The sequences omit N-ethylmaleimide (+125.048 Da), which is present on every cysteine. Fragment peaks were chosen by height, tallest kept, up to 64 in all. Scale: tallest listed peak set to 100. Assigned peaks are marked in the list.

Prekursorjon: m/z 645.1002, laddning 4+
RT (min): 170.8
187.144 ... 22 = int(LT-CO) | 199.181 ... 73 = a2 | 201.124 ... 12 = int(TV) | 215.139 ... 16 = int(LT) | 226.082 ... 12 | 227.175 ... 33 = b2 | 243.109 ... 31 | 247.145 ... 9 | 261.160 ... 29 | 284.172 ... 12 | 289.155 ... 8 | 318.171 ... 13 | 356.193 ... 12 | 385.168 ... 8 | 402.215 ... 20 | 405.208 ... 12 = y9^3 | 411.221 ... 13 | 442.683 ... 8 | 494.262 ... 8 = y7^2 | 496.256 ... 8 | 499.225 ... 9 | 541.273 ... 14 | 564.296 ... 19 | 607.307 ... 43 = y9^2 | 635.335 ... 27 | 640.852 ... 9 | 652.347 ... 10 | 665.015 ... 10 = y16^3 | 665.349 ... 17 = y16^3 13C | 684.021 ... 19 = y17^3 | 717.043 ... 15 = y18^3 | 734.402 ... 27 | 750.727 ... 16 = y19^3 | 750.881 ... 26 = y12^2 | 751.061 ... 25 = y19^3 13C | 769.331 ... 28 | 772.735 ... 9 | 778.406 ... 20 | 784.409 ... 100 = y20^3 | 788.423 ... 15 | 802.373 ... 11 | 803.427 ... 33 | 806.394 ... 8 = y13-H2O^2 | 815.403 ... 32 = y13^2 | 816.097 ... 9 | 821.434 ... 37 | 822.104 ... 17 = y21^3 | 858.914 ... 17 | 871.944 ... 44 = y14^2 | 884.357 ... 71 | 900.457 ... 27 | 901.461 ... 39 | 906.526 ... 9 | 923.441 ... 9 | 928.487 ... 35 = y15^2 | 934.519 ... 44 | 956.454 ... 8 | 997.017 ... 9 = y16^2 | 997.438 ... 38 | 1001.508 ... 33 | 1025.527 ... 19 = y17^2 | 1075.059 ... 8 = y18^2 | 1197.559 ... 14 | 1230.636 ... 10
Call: LLTTVGHLLESSLPEHYQLRDR
Reliability: 99%
Matched intensity: 44%
Bond coverage: 12 of 21
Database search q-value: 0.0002
Observed mass: 2576.372 Da
Likely also present: RFM(+15.99)LAVSLLDCGEAHK, 3+, precursor 644.32. Ions: y2 284.172, y5 541.273, b4 564.296, b5 635.335, b6 734.402, y6 769.331, b7 821.434, y7 884.357, b8 934.519, y8 997.438, y10 1197.559

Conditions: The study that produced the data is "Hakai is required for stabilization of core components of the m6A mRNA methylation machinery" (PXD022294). The biological material was derived from Drosophila melanogaster. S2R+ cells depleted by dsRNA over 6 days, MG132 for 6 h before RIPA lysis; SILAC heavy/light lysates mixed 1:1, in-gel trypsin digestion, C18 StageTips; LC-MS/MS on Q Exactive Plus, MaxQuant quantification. Recorded for this sample: strain: S2R+; material: cells; genotype: control knockdown (lacZ dsRNA). The protein sample was treated with trypsin for digestion. The fragmentation method was HCD, and the measurements were made on Q Exactive Plus.